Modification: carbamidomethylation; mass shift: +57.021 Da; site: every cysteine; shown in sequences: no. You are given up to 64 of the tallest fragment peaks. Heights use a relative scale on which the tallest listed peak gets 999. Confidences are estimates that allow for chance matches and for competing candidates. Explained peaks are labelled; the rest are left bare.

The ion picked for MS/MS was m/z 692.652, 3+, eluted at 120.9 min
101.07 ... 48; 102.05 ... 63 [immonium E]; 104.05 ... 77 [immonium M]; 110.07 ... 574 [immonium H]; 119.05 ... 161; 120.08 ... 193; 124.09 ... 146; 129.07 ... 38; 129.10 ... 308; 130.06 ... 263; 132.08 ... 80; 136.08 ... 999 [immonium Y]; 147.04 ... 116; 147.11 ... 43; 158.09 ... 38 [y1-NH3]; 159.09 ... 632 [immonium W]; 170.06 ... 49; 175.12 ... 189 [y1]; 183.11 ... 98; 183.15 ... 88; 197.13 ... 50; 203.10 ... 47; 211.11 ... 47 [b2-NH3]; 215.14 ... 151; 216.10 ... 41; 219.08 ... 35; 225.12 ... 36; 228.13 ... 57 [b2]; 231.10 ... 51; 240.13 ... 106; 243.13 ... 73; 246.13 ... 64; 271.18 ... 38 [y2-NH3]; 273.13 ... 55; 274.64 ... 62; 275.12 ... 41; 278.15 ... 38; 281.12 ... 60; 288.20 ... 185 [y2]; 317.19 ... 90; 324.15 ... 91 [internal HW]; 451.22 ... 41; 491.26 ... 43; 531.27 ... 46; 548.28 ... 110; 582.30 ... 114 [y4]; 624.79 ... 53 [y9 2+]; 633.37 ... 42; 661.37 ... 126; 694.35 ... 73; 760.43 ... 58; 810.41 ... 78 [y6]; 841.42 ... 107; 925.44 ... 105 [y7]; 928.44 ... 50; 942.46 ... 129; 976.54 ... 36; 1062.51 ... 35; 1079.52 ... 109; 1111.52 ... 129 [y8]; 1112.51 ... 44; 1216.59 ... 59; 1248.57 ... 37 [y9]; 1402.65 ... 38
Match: LNWGEPMHWDLDMYIR 99%
Chemical formula: C95H134N24O25S2 | Matched intensity: 48% | Species: Felis catus | Observed mass: 2074.934 Da | Residues whose order the peaks leave open: L1-N2, W3-M7, L11-D12, M13-Y14
Further peaks fit a co-eluting peptide: YPIEHGIVTNWDDM[+15.9949]EKIWHHTFYNELR [z=5] - 694.35 y5 | 841.42 y6 | 942.46 y7 | 1079.52 y8 | 1216.59 y9 | 1402.65 y10

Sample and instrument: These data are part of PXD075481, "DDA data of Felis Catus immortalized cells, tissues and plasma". The sample under study is from Felis catus. Protease used: trypsin. Precursors were fragmented using HCD; instrument: Q Exactive HF.